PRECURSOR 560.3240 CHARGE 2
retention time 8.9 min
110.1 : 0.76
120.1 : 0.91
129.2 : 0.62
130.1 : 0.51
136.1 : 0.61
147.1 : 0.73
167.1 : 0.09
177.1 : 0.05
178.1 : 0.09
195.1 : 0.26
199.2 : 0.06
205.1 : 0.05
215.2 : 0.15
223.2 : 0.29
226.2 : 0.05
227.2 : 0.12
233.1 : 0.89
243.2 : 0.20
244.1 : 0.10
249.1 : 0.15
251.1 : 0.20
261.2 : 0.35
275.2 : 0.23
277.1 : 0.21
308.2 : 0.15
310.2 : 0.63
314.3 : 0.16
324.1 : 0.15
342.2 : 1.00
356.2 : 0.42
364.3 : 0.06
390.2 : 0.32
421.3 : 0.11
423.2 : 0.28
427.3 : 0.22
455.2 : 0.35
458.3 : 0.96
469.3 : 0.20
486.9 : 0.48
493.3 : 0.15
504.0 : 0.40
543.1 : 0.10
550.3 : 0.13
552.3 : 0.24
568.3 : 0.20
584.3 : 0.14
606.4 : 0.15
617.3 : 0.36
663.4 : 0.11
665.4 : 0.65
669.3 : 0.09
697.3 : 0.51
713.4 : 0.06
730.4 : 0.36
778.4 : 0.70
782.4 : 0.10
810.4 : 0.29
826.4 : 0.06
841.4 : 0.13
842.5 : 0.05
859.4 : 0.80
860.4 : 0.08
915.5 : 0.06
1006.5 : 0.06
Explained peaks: Imm-F = 120.1; y1-H2O = 129.2; y1 = 147.1; a2 = 233.1; b2-H2O = 243.2; b2 = 261.2; y2 = 275.2; y3 or b3 = 390.2; y7-H2O 2+ = 421.3; y8 2+ = 504.0; y5 = 617.3; y6 = 730.4; y7 = 859.4; y7 iso1 = 860.4; y8 = 1006.5
Leading candidate: LFEILNDKK
Assignment confidence: high, 99%
Modified residues: none | Theoretical neutral mass: 1118.6336 Da | Precursor mass error: -0.1 ppm | Explained intensity: 34% | Bonds covered: 6 of 8 | Observed mass: 1118.633 Da

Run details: For digestion, trypsin was used. The instrument was Orbitrap Fusion Lumos. The fragment scans are low resolution (about ±0.5 m/z).